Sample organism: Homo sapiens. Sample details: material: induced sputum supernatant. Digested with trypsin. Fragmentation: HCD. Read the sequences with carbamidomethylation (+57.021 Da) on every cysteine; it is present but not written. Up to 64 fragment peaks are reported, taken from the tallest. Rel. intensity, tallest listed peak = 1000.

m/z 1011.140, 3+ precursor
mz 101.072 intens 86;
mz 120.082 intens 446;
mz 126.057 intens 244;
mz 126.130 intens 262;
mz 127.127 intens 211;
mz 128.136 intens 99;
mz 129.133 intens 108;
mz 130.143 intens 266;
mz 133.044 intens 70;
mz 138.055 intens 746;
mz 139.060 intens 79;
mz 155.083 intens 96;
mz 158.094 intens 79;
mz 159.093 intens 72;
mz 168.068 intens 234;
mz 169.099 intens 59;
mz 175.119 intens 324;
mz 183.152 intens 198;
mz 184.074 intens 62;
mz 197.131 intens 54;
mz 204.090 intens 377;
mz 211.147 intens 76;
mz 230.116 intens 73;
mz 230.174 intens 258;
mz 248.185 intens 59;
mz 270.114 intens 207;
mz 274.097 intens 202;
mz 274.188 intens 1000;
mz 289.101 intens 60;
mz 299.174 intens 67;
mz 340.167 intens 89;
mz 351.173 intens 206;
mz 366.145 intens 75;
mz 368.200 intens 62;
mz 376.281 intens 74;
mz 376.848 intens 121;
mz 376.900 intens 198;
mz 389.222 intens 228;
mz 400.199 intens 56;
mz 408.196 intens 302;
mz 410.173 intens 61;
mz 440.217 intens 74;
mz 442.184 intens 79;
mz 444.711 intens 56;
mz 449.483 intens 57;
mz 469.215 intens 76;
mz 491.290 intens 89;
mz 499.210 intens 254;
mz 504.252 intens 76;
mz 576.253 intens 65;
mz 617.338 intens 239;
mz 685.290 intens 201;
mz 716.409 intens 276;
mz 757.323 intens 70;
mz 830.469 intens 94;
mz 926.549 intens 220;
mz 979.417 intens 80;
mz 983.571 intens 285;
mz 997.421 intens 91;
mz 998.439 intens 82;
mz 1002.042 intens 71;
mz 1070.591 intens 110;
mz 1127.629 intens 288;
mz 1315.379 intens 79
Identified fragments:
175.119 y1 +R
274.188 y2 +V
389.222 y3 +D
504.252 y4 +D
617.338 y5 +L
716.409 y6 +V
926.549 y8 +PI
983.571 y9 +G
1070.591 y10 +S
1127.629 y11 +G
158.094 y1-NH3
340.167 int. APGN
101.072 imm. Q
120.082 imm. F
133.044 imm. C(cam)
159.093 imm. W
Best hit: (+43.01)-QLGCGWAMSAPGNAQFGQGSGPIVLDDVR
Probability: 60%
Alternatives: something else, probability 40%
Observed mass: 3030.398 Da